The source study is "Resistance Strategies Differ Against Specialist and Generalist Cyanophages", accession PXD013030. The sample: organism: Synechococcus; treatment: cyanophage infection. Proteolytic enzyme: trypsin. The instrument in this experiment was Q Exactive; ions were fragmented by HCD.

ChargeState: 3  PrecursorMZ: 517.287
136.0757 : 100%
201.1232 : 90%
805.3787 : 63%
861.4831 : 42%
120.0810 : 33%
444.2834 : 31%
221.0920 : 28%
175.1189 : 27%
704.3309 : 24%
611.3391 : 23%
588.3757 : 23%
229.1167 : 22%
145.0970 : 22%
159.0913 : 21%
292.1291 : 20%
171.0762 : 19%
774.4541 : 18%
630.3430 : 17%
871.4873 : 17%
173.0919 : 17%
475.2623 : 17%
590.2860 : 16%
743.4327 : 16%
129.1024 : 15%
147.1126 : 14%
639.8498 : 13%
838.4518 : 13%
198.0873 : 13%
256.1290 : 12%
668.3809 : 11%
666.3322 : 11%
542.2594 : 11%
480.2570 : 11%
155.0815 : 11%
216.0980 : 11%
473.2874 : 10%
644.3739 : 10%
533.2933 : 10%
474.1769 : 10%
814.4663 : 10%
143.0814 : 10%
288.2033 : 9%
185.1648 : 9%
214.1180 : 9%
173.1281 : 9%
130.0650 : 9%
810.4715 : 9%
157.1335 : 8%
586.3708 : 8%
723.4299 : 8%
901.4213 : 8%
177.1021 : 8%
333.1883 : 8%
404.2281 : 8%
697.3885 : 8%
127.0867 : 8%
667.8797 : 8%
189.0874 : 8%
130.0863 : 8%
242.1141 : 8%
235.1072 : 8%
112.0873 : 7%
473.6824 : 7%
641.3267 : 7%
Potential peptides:
#1 (+57.02)-ASLGVNIDHIANIR [0.35]
#2 something else [0.65]
Measured neutral mass: 1548.839 Da
Assigned peaks:
136.0757 : 100% [?]
201.1232 : 90% [?]
805.3787 : 63% [?]
861.4831 : 42% [?]
120.0810 : 33% [?]
444.2834 : 31% [?]
221.0920 : 28% [?]
175.1189 : 27% [y1]
704.3309 : 24% [?]
611.3391 : 23% [y11^2]
588.3757 : 23% [?]
229.1167 : 22% [?]
145.0970 : 22% [?]
159.0913 : 21% [?]
292.1291 : 20% [?]
171.0762 : 19% [?]
774.4541 : 18% [?]
630.3430 : 17% [?]
871.4873 : 17% [?]
173.0919 : 17% [?]
475.2623 : 17% [?]
590.2860 : 16% [?]
743.4327 : 16% [?]
129.1024 : 15% [?]
147.1126 : 14% [?]
639.8498 : 13% [?]
838.4518 : 13% [y7]
198.0873 : 13% [b2-18]
256.1290 : 12% [?]
668.3809 : 11% [y12^2+i]
666.3322 : 11% [?]
542.2594 : 11% [?]
480.2570 : 11% [?]
155.0815 : 11% [?]
216.0980 : 11% [b2]
473.2874 : 10% [y4]
644.3739 : 10% [?]
533.2933 : 10% [y9^2]
474.1769 : 10% [?]
814.4663 : 10% [?]
143.0814 : 10% [?]
288.2033 : 9% [y2]
185.1648 : 9% [?]
214.1180 : 9% [?]
173.1281 : 9% [?]
130.0650 : 9% [?]
810.4715 : 9% [?]
157.1335 : 8% [?]
586.3708 : 8% [y5]
723.4299 : 8% [y6]
901.4213 : 8% [?]
177.1021 : 8% [?]
333.1883 : 8% [?]
404.2281 : 8% [?]
697.3885 : 8% [?]
127.0867 : 8% [?]
667.8797 : 8% [y12^2]
189.0874 : 8% [?]
130.0863 : 8% [?]
242.1141 : 8% [?]
235.1072 : 8% [?]
112.0873 : 7% [Imm-R-17]
473.6824 : 7% [?]
641.3267 : 7% [?]